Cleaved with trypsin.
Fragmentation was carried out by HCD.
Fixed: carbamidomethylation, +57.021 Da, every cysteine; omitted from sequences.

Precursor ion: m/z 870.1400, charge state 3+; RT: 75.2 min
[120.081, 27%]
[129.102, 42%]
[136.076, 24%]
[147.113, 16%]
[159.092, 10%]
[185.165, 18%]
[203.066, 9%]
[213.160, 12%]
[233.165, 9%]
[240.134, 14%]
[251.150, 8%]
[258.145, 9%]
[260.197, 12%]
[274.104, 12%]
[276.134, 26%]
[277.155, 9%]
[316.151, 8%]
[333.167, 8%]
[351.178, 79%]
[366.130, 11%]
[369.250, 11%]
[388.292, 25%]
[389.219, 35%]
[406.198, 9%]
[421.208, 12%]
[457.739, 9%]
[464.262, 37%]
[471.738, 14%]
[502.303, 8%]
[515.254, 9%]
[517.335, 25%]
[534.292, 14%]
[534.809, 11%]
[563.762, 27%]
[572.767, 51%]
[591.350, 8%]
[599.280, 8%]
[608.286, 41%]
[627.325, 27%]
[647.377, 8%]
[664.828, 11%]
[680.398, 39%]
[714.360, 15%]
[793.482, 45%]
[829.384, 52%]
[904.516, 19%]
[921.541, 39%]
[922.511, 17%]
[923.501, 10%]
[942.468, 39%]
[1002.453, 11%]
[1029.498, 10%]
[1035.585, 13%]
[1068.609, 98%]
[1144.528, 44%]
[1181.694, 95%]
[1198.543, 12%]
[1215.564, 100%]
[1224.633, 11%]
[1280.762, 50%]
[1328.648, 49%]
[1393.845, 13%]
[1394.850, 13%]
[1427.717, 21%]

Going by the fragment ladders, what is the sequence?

The precursor at m/z 870.1400 with charge 3+ has a neutral mass of 2607.398 Da.

y ions: C-terminus first, starting mass water plus a proton (19.018):
y1 147.113: +128.095 = K
y2 260.197: +113.084 = L/I
y3 388.292: +128.095 = K
y4 517.335: +129.043 = E
y5 680.398: +163.063 = Y
y6 793.482: +113.084 = L/I
y7 921.541: +128.059 = Q
y8 1068.609: +147.068 = F
y9 1181.694: +113.085 = L/I
y10 1280.762: +99.068 = V
y11 1393.845: +113.083 = L/I
Last y ion to MH+: 1214.56 = an unassigned stretch

The b ions, taken from the N-terminus, build up from a proton (1.007):
b ion 351.178: +350.171 = an unassigned stretch
b ion 464.262: +113.084 = L/I
b ion 627.325: +163.063 = Y
b ion 714.360: +87.035 = S
b ion 829.384: +115.024 = D
b ion 942.468: +113.084 = L/I
b ion 1029.498: +87.030 = S
b ion 1144.528: +115.030 = D
b ion 1215.564: +71.036 = A
b ion 1328.648: +113.084 = L/I
b ion 1427.717: +99.069 = V

Partial sequence: <350.171>LYSDLSDALVLFQLYEKLK. I and L are not distinguished.

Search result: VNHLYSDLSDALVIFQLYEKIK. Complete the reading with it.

Gap 350.171 -> VNH (350.170)
Calculated mass 2607.395 Da; observed 2607.398 Da.

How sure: 0.99
Fragment assignments:
mz,ion
120.081,Imm-F
129.102,y1-H2O
136.076,Imm-Y
147.113,y1
185.165,int. LV-CO
203.066,int. SD
213.160,int. LV
240.134,int. EK-H2O
251.150,int. HL
258.145,int. EK
260.197,y2
274.104,int. SDA
276.134,int. FQ
277.155,int. LY
316.151,int. SDL
333.167,b3-H2O
351.178,b3
366.130,int. YSD
388.292,y3
389.219,int. IFQ
406.198,int. LYE
421.208,int. YEK
464.262,b4
471.738,b8 2+
502.303,int. IFQL
515.254,b9 2+
517.335,y4
534.292,int. LYEK
534.809,y8 2+
563.762,b10-H2O 2+
572.767,b10 2+
591.350,y9 2+
599.280,b11-H2O 2+
608.286,b11 2+
627.325,b5
664.828,b12 2+
680.398,y5
714.360,b6
793.482,y6
829.384,b7
904.516,y7-NH3
921.541,y7
942.468,b8
1029.498,b9
1068.609,y8
1144.528,b10
1181.694,y9
1198.543,b11-NH3
1215.564,b11
1280.762,y10
1328.648,b12
1393.845,y11
1394.850,y11 iso1
1427.717,b13